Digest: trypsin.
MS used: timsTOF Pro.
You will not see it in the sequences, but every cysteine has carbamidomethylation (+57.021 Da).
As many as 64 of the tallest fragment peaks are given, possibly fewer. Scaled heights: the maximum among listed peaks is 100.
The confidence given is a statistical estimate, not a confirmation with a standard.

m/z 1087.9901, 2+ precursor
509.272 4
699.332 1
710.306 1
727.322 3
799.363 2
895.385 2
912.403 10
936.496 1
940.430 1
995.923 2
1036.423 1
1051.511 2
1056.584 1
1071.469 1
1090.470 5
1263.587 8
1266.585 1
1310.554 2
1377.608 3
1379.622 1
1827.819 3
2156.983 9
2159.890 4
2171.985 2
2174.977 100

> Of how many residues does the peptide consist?
Number of residues: 19.

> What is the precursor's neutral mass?
The neutral mass is 2173.966 Da, from (m/z − 1.00728) × 2.

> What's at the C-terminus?
Lysine, i.e. K.

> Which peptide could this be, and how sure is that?
AIYSYEANPDDANEISFQK [confident]

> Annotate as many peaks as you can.
509.27 -> y4+, 699.33 -> a6+, 727.32 -> b6+, 895.39 -> b8-NH3+, 912.40 -> b8+, 936.50 -> y8+, 995.92 -> y17++, 1051.51 -> y9+, 1263.59 -> y11+, 1310.55 -> b12+, 1377.61 -> y12+, 1827.82 -> y16+, 2174.98 -> precursor+

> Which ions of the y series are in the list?
y4, y8, y9, y11, y12, y16 and y17.